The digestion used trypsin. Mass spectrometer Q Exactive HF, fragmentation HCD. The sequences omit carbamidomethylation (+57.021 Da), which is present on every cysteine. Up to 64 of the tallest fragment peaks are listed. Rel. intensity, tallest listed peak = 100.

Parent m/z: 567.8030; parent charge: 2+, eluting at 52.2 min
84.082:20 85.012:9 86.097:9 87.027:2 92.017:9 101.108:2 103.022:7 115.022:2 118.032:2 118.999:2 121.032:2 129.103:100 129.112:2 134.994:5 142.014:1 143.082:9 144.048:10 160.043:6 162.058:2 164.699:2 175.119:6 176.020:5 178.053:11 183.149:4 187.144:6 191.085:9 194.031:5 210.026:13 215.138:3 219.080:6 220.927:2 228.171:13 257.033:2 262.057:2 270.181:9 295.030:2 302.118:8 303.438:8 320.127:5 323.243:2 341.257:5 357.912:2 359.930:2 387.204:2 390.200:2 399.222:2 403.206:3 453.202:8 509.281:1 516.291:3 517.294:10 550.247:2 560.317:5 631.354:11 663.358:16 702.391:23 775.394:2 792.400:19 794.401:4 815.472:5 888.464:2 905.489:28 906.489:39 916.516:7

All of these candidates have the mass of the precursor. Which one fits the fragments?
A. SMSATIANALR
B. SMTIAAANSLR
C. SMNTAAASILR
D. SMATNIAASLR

B, peptide SMTIAAANSLR. b and y ions with a match: 3 for A, 8 for B, 3 for C and 3 for D.

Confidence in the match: 99%
Fragment assignments: y1 = 175.119 | y5 = 560.317 | y6 = 631.354 | y7 = 702.391 | y8 = 815.472 | y9 = 916.516 | b2 = 219.080 | b3 = 320.127 | b3-H2O = 302.118 | a2 = 191.085 | L/I immonium = 86.097 | R immonium = 129.112